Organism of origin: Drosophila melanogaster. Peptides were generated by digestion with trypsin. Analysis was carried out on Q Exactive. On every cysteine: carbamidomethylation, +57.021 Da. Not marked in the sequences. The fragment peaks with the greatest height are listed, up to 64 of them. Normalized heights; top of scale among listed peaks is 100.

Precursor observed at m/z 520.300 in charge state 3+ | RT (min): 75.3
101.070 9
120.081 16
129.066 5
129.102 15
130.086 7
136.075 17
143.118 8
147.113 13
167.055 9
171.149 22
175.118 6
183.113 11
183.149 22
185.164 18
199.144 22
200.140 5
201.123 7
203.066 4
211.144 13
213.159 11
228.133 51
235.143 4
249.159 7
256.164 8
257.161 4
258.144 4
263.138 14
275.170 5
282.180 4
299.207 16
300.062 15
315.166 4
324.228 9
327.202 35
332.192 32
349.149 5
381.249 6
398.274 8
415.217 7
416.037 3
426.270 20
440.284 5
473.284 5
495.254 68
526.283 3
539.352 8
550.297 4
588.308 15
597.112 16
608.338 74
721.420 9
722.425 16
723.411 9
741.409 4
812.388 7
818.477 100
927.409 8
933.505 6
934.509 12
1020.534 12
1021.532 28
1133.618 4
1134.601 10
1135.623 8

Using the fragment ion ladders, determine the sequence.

Precursor m/z = 520.300, charge = 3+, neutral mass = 1557.878 Da.

y-ion ladder, read starting at the C-terminus, from H2O plus a proton (19.018):
y1 147.113: +128.095 = K
y2 275.170: +128.057 = Q
y3 332.192: +57.022 = G
y4 495.254: +163.062 = Y
y5 608.338: +113.084 = L/I
y6 721.420: +113.082 = L/I
y7 818.477: +97.057 = P
y8 933.505: +115.028 = D
y9 1020.534: +87.029 = S
y10 1133.618: +113.084 = L/I
Mass difference, last y ion to MH+: 425.27 = a gap (residues unknown)

From the N-terminus, the b series, with one proton (1.007) as its origin:
b(n) 129.066: +128.059 = a gap, perhaps Q, or A + G
b(n) 228.133: +99.067 = V
b(n) 327.202: +99.069 = V
b(n) 426.270: +99.068 = V
b(n) 539.352: +113.082 = L/I
b(n) 741.409: +202.057 = a gap, perhaps D + S

Putting the steps together: (128.059 Da)VVVLSDPLLYGQK. This is not a full sequence. L = Leu or Ile.

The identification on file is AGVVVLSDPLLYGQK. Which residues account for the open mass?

128.059 Da is AG, whose residues add up to 128.059.
Whole peptide: calculated 1557.877 Da, measured 1557.878.

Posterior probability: 99%
Explained peaks:
ion	m/z
y7	818.477
y5	608.338
y4	495.254
b3	228.133
b4	327.202
y3	332.192
int VV	199.144
int PL-CO	183.149
int VV-CO	171.149
b5	426.270
int VL-CO	185.164
imm Y	136.075
a4	299.207
y1-H2O	129.102
y1	147.113
int PL	211.144
y9	1020.534
int LS-H2O	183.113
int VL	213.159
y6	721.420
int PLL	324.228
b8-H2O	723.411
a2	101.070
b6	539.352
int GVV	256.164
a5	398.274
y1-NH3	130.086
int VLSD	415.217
int LS	201.123
y8	933.505
a3	200.140
int YGQ	349.149
y2	275.170
b2	129.066
b8	741.409
y2-NH3	258.144
y2-H2O	257.161
int SD	203.066
y3-NH3	315.166
y10	1133.618